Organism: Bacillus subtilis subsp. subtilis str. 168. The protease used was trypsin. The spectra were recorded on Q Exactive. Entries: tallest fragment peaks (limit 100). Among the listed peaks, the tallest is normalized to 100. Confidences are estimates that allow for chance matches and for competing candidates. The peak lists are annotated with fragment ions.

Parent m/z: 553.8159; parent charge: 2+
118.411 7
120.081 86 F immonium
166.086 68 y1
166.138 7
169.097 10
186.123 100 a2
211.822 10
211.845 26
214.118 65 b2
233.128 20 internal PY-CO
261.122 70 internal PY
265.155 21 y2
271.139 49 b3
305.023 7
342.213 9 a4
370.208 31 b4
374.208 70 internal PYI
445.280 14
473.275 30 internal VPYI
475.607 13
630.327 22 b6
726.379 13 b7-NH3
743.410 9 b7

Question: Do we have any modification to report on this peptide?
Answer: Negative.

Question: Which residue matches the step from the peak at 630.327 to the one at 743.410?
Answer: They sit 113.083 apart, and that matches leucine or isoleucine (L/I) (residue mass 113.084).

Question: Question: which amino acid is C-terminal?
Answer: That is phenylalanine (F).

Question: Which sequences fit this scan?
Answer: NVGVPYIVVF (99%)

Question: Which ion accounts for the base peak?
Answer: Ion a2 is the peak at m/z 186.123: the first 2 residues (NV), charge 1+, minus CO.

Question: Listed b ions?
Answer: b2, b3, b4, b6 and b7.

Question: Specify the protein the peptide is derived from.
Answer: Elongation factor Tu (tuf, P33166), residues 126 to 135.